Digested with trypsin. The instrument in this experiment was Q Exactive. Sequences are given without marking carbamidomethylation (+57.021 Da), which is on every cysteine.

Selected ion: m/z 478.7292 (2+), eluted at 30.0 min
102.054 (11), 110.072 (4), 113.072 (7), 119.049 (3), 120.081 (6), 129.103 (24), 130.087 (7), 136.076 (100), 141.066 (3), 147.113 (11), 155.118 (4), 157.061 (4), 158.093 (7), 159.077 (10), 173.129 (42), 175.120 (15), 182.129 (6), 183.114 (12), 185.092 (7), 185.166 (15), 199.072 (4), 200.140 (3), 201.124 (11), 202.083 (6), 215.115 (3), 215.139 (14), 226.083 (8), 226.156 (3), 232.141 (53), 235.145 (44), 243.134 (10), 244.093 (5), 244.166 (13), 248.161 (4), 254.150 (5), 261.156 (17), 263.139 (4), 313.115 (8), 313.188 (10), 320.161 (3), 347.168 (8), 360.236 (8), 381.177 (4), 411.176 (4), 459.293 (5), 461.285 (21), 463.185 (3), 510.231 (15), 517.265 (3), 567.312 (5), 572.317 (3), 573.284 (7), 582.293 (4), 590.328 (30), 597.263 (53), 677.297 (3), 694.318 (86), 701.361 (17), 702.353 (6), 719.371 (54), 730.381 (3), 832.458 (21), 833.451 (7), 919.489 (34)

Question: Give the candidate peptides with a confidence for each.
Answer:
1. YVPSYDGR (99%)

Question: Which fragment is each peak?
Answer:
136.076	immonium Y
694.318	y6
597.263	y5
232.141	y2
235.145	a2
175.120	y1
510.231	y4
347.168	y3
158.093	y1-NH3
185.092	internal-PS
263.139	b2
677.297	y6-NH3
215.115	y2-NH3
463.185	internal-PSYD
Probably co-isolated: ASLENSLEETKGR, 3+, precursor 478.58. Ions: b2 159.077, y3 360.236, y4 461.285, y5 590.328, y6 719.371, y7 832.458, y8 919.489